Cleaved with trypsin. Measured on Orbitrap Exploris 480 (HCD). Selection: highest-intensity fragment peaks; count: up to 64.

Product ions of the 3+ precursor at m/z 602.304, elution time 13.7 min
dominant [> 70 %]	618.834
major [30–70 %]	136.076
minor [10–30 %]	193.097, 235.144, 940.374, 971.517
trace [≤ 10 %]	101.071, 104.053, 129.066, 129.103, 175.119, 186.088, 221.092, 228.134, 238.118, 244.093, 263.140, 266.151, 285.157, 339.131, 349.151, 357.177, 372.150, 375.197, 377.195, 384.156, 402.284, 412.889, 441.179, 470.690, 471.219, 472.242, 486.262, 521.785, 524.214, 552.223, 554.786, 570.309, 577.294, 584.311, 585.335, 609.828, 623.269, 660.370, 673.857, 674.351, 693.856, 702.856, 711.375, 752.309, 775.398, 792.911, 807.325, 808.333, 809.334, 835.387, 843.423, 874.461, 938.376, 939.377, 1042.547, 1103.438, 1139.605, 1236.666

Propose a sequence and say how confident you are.
GYYGQPPAPVDEEVRK
Assignment confidence: 99%
Also possible: none close

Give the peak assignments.
101.071 → immonium Q
129.103 → y1-18
136.076 → immonium Y
186.088 → int. GQ
193.097 → a2
221.092 → b2
266.151 → int. PPA
349.151 → int. YGQ
384.156 → b3
402.284 → y3
441.179 → b4
486.262 → y8^2+
521.785 → y9^2+
570.309 → y10^2+
609.828 → y11-18^2+
618.834 → y11^2+
660.370 → y5
673.857 → y12-18^2+
674.351 → y12-17^2+
702.856 → y13-17^2+
711.375 → y13^2+
775.398 → y6
792.911 → y14^2+
874.461 → y7
971.517 → y8
1042.547 → y9
1139.605 → y10
1236.666 → y11